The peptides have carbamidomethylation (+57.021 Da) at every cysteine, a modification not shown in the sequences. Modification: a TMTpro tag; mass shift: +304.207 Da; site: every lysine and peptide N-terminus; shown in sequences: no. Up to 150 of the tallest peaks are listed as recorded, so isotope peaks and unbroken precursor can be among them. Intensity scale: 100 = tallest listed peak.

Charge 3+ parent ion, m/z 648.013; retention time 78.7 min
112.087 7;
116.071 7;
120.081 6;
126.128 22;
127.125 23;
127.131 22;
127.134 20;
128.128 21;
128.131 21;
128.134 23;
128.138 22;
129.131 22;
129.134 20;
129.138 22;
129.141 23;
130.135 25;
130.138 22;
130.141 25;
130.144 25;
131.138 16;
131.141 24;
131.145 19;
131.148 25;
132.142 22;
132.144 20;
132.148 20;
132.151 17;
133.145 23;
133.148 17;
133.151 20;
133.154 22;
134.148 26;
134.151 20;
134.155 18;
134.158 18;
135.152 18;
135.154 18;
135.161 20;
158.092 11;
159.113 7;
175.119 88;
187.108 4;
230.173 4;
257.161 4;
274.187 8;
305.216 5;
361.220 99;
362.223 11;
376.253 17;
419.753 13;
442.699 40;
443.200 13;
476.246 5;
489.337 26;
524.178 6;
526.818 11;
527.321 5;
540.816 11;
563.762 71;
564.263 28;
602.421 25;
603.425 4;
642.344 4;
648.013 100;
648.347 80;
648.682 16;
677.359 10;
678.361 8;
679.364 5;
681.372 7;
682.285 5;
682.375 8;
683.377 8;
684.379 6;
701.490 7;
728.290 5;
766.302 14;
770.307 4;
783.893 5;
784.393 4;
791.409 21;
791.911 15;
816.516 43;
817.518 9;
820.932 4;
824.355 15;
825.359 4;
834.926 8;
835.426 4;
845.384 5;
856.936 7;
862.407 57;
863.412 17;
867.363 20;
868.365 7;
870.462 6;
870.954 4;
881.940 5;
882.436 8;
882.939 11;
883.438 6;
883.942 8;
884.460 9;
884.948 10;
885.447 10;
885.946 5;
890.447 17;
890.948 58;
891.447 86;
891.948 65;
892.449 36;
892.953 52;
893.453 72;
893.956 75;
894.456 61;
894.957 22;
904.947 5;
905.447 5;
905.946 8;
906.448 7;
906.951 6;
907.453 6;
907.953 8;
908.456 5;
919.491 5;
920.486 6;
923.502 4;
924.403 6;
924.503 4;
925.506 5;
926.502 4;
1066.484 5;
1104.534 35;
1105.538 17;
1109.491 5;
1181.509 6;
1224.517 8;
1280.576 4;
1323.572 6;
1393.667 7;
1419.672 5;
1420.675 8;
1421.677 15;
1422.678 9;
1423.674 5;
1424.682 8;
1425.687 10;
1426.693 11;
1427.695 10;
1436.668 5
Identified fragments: 175.119 -> y1 +R | 274.187 -> y2 +V | 361.220 -> y3 +S | 476.246 -> y4 +D | 862.407 -> y8 | 1104.534 -> y10 +LE | 783.893 -> y14++ | 376.253 -> b1 +A | 489.337 -> b2 +I | 602.421 -> b3 +L | 701.490 -> b4 +V | 158.092 -> y1-NH3 | 257.161 -> y2-NH3 | 845.384 -> y8-NH3 | 1224.517 -> y11-NH3 | 1323.572 -> y12-NH3 | 1436.668 -> y13-NH3 | 642.344 -> prec-NH3+++ | 648.013 -> prec+++ | 112.087 -> imm R-NH3 | 305.216 -> whole tag | 126.128 -> reporter | 127.125 -> reporter | 127.131 -> reporter | 127.134 -> reporter | 128.128 -> reporter | 128.131 -> reporter | 128.134 -> reporter | 128.138 -> reporter | 129.131 -> reporter | 129.134 -> reporter | 129.138 -> reporter | 129.141 -> reporter | 130.135 -> reporter | 130.138 -> reporter | 130.141 -> reporter | 130.144 -> reporter | 131.138 -> reporter | 131.141 -> reporter | 131.145 -> reporter | 131.148 -> reporter | 132.142 -> reporter | 132.144 -> reporter | 132.148 -> reporter | 132.151 -> reporter | 133.145 -> reporter | 133.148 -> reporter | 133.151 -> reporter | 133.154 -> reporter | 134.148 -> reporter | 134.151 -> reporter | 134.155 -> reporter | 134.158 -> reporter | 135.152 -> reporter | 135.154 -> reporter | 135.161 -> reporter | 362.223 -> y3 isotope | 603.425 -> b3 isotope | 648.347 -> prec+++ isotope | 648.682 -> prec+++ 2nd isotope | 784.393 -> y14++ isotope | 863.412 -> y8 isotope | 1105.538 -> y10 isotope
Possible peptides:
* AILVDLEPGTMDSVR with a sodium ion in place of a proton (+21.982 Da); the site is not settled	0.90
Measured neutral mass: 1941.017 Da

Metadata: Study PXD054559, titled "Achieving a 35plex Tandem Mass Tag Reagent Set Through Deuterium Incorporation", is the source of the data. Origin (species): Homo sapiens. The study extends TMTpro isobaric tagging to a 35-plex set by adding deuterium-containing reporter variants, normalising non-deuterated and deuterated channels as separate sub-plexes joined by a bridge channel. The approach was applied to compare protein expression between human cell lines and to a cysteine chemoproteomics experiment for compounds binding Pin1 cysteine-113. Conditions of this sample: material: cells. The digest was prepared with trypsin. The fragments were produced by HCD.